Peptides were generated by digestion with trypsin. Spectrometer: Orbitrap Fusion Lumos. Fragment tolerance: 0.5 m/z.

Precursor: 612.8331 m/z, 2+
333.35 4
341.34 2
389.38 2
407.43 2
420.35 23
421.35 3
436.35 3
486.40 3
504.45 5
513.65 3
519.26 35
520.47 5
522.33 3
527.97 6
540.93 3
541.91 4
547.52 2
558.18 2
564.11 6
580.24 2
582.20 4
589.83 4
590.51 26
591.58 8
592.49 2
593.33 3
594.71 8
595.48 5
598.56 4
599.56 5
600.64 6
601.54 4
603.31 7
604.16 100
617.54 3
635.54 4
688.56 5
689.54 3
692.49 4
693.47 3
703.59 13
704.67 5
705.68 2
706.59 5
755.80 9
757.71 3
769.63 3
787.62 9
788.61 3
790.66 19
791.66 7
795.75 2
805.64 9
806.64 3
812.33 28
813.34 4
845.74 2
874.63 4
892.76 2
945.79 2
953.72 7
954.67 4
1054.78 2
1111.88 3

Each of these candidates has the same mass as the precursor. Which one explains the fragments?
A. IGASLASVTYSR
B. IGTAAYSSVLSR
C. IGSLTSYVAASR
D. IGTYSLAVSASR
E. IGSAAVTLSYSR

D fits best. b and y ion matches: 5 for A, 4 for B, 5 for C, 15 for D and 4 for E.

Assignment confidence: 0.99
Annotated peaks: y3+ at 333.35; a4+ at 407.43; y4+ at 420.35; y4+ isotope at 421.35; b5-H2O+ at 504.45; y10-H2O++ or y5+ at 519.26; b5+ at 522.33; y6+ at 590.51; y6+ isotope at 591.58; p-H2O++ at 604.16; b6-H2O+ at 617.54; b6+ at 635.54; b7-H2O+ at 688.56; b7-H2O+ isotope at 689.54; y7+ at 703.59; y7+ isotope at 704.67; b7+ at 706.59; b8-H2O+ at 787.62; b8-H2O+ isotope at 788.61; y8+ at 790.66; y8+ isotope at 791.66; b8+ at 805.64; b8+ isotope at 806.64; b9-H2O+ at 874.63; b9+ at 892.76; y9+ at 953.72; y9+ isotope at 954.67; y10+ at 1054.78